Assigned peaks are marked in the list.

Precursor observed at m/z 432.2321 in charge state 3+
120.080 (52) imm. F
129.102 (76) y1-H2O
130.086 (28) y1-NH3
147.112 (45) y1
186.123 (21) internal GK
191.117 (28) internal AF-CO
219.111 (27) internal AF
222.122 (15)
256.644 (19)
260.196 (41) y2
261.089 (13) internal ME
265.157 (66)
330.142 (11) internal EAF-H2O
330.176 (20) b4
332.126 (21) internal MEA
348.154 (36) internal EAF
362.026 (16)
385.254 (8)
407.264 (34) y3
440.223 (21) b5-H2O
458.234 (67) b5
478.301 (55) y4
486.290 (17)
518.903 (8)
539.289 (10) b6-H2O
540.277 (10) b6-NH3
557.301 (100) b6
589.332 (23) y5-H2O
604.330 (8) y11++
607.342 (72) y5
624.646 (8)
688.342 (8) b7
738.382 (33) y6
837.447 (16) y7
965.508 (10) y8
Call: SGGKQVMEAFLK
Probability: 0.99
Monoisotopic mass: 1293.6751 Da; Mass error: -0.5 ppm; Explained intensity: 85%; Cleavages seen: 9 of 11; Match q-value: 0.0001; Measured neutral mass: 1293.674 Da; Residues the ladder does not order: G2-K4

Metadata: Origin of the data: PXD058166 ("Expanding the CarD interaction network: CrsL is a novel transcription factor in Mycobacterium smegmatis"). Source organism: Mycolicibacterium smegmatis. Anti-FLAG M2 resin immunoprecipitation from lysates, elution with 3x FLAG peptide, tryptic digestion; nanoLC on Acclaim PepMap100 50 cm column coupled to Orbitrap Fusion Lumos, label-free. Experimental condition: material: cells; genotype: ApeB-FLAG; treatment: anhydrotetracycline induction; dose: 10 ng/mL anhydrotetracycline; time: stationary phase (24 h); medium: Middlebrook 7H9 with 0.2% glycerol and 0.05% Tween 80; extract: anti-FLAG immunoprecipitation eluate. The protease used was trypsin. The instrument in this experiment was Orbitrap Fusion Lumos; ions were fragmented by HCD.